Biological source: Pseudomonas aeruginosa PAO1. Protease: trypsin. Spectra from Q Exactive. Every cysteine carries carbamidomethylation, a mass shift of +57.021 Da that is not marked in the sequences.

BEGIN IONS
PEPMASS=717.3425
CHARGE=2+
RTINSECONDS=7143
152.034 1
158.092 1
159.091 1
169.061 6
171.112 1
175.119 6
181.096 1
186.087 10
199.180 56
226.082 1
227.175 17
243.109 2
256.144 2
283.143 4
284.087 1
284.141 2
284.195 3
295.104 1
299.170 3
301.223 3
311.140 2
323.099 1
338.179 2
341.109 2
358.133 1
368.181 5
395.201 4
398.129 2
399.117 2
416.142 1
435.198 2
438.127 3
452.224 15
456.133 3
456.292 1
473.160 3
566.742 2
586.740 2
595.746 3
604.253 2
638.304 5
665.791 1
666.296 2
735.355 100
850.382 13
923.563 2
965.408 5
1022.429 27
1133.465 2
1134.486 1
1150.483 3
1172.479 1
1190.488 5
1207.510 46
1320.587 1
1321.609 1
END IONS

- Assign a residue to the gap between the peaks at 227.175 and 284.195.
  The residue mass of glycine (G) is 57.021, which matches the gap of 57.020.

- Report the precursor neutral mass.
  The neutral mass is 1432.670 Da, from (m/z − 1.00728) × 2.

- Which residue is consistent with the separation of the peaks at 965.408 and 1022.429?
  Here the gap is 57.021, a match for glycine (G) with its residue mass of 57.021.

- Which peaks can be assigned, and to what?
  158.092 -> y1-NH3, 159.091 -> imm W, 171.112 -> int. IG, 175.119 -> y1, 186.087 -> int. GQ, 199.180 -> a2, 227.175 -> b2, 243.109 -> int. GQG, 256.144 -> int. PW-CO, 284.141 -> int. PW, 284.195 -> b3, 299.170 -> int. IGQ, 338.179 -> y2, 358.133 -> int. GQGD, 368.181 -> y6++, 395.201 -> y3, 416.142 -> int. QGDD, 435.198 -> y4-NH3, 452.224 -> y4, 566.742 -> y10-H2O++, 595.746 -> y11-NH3++, 604.253 -> y11++, 638.304 -> y5, 735.355 -> y6, 850.382 -> y7, 965.408 -> y8, 1022.429 -> y9, 1133.465 -> y10-NH3, 1150.483 -> y10, 1190.488 -> y11-NH3, 1207.510 -> y11, 1320.587 -> y12

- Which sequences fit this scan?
  LIGQGDDPWGGYR [almost certain, 99%]

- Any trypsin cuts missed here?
  Missed cleavages: none.

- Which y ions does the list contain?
  y1, y2, y3, y4, y5, y6, y7, y8, y9, y10, y11 and y12.